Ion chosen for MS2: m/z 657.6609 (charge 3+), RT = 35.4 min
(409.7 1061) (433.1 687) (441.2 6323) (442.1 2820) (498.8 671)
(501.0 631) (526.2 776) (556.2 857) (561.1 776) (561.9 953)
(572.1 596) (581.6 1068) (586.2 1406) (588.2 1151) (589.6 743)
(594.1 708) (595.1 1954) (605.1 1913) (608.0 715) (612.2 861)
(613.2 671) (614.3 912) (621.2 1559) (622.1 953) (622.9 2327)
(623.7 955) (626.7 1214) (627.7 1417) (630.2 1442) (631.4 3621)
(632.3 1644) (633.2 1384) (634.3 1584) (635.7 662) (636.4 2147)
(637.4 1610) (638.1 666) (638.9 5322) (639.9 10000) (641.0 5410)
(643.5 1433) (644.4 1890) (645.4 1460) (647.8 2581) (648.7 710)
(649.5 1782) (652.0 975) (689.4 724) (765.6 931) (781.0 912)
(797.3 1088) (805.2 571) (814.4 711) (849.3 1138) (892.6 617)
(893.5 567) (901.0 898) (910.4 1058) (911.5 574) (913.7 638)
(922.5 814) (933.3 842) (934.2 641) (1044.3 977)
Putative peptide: AVNREINLQDYEGH(cam)QK (65%); something else (35%)
Labelled peaks: 526.2 y(4) | 933.3 y(7) | 588.2 y(9)^2 | 901.0 y(14)^2 | 441.2 b(4) | 797.3 b(7) | 910.4 b(8) | 849.3 b(14)^2 | 911.5 b(8) iso1 | 934.2 y(7) iso1

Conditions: The proteins had been digested by trypsin. Acquired with CID fragmentation. Low-resolution MS/MS; allow 0.5 m/z on fragment masses.